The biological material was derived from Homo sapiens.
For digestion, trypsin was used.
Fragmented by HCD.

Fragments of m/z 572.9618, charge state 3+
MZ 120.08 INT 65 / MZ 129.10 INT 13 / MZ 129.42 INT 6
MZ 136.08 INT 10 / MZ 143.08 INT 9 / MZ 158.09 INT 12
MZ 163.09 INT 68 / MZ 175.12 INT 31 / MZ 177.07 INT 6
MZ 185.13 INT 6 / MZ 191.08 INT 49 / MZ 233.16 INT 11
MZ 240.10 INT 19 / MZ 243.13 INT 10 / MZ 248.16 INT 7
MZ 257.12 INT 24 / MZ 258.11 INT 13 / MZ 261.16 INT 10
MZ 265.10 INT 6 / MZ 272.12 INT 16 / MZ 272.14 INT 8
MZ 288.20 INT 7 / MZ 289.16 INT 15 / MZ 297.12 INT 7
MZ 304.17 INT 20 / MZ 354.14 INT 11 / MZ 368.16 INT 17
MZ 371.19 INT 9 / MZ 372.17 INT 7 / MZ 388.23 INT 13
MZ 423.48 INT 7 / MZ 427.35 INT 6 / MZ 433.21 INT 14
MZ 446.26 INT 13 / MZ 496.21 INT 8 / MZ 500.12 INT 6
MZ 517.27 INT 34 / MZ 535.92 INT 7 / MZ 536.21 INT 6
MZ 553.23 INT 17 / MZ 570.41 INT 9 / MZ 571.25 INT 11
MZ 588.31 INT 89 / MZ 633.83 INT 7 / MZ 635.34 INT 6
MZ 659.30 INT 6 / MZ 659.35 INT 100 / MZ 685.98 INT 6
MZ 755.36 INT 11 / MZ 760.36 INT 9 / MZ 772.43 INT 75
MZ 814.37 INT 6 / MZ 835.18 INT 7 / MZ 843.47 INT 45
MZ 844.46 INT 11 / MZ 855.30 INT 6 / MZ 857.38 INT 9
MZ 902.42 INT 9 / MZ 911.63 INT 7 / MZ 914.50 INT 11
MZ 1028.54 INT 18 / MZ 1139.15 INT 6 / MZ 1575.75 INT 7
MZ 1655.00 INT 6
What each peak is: 175.12 -> y1 +R | 289.16 -> y2 +N | 388.23 -> y3 +V | 517.27 -> y4 +E | 588.31 -> y5 +A | 659.35 -> y6 +A | 772.43 -> y7 +L | 843.47 -> y8 +A | 914.50 -> y9 +A | 1028.54 -> y10 +N | 191.08 -> b1 +[Carbamyl]-F | 304.17 -> b2 +L | 433.21 -> b3 +E | 158.09 -> y1-NH3 | 272.14 -> y2-NH3 | 633.83 -> y12-H2O++ | 857.38 -> b7-NH3 | 163.09 -> a1 | 143.08 -> int. AA | 185.13 -> int. AL | 240.10 -> int. EQ-H2O | 243.13 -> int. LE | 257.12 -> int. QQ | 258.11 -> int. EQ | 272.12 -> int. AAE | 371.19 -> int. LEQ | 120.08 -> imm. F
Peptide: [Carbamyl]-FLEQQNAALAAEVNR
Estimated confidence: high
Alternative assignments: nothing close
PTMs: carbamylation on the N-terminus | Molecular formula: C73H117N23O25 | Theoretical neutral mass: 1715.8591 Da | Matched intensity: 72% | Stretches of unproven order: none